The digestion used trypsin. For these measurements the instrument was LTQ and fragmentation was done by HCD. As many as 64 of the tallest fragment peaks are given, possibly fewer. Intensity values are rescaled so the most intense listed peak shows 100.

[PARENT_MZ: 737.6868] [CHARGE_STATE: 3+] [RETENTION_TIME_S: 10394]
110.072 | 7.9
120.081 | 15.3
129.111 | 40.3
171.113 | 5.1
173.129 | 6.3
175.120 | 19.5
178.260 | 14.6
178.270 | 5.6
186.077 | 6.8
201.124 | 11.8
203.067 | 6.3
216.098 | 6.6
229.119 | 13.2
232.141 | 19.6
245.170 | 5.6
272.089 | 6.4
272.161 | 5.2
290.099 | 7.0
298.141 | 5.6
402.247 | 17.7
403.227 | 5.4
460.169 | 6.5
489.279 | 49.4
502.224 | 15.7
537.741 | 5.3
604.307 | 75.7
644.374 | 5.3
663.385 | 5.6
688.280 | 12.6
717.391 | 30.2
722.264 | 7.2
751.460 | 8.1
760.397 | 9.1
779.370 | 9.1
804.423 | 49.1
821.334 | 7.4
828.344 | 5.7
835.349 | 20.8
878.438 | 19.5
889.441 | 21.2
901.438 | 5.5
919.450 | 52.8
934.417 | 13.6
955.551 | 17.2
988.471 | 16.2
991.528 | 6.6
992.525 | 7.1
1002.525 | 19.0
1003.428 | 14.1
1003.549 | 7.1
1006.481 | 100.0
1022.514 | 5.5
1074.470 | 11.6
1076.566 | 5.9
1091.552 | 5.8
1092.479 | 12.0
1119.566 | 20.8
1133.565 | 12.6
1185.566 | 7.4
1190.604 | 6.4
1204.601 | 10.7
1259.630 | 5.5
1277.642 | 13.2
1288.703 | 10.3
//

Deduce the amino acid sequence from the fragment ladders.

The precursor m/z of 737.6868 at charge 3+ translates to a neutral mass of 2210.039 Da.

y ions: C-terminus first, starting mass water plus a proton (19.018):
y1 175.120: +156.102 = R
y2 232.141: +57.021 = G
y4 402.247: +170.106 = a gap that could be A + V, or G + L/I
y5 489.279: +87.032 = S
y6 604.307: +115.028 = D
y7 717.391: +113.084 = L/I
y8 804.423: +87.032 = S
y9 919.450: +115.027 = D
y10 1006.481: +87.031 = S
y11 1119.566: +113.085 = L/I
y12 1190.604: +71.038 = A
y13 1277.642: +87.038 = S
Last y -> MH+ (whole peptide): 933.40 = a stretch of undetermined residues

Here is the b series, read from the N-terminus and starting from a proton (1.007):
b2 229.119: +228.112 = a gap that could be D + L/I, or E + V, or M + P
b? 688.280: +459.161 = a stretch of undetermined residues
b? 835.349: +147.069 = F
b? 934.417: +99.068 = V
b? 1092.479: +158.062 = a gap that could be A + S, or G + T

From these steps alone: [228.112][459.161]FVSALSDSLDS[170.106]GR. L is written for L/I.

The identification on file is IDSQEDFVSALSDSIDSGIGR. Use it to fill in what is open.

228.112 Da is ID, whose residues add up to 228.111.
459.161 Da is SQED, whose residues add up to 459.160.
170.106 Da is GI, whose residues add up to 170.106.
Calculated mass 2210.034 Da; observed 2210.039 Da.

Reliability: 0.99
Fragment assignments: 120.081 [immonium F], 171.113 [int(GI)], 175.120 [y1], 201.124 [a2], 203.067 [int(DS)], 216.098 [int(SQ)], 229.119 [b2], 232.141 [y2], 272.089 [int(SDS-18)], 272.161 [int(SAL)], 290.099 [int(SDS)], 298.141 [b3-18], 402.247 [y4], 460.169 [int(DSQE)], 489.279 [y5], 604.307 [y6], 688.280 [b6], 717.391 [y7], 804.423 [y8], 835.349 [b7], 901.438 [y9-18], 919.450 [y9], 934.417 [b8], 988.471 [y10-18], 1006.481 [y10], 1074.470 [b10-18], 1092.479 [b10], 1119.566 [y11], 1190.604 [y12], 1259.630 [y13-18], 1277.642 [y13]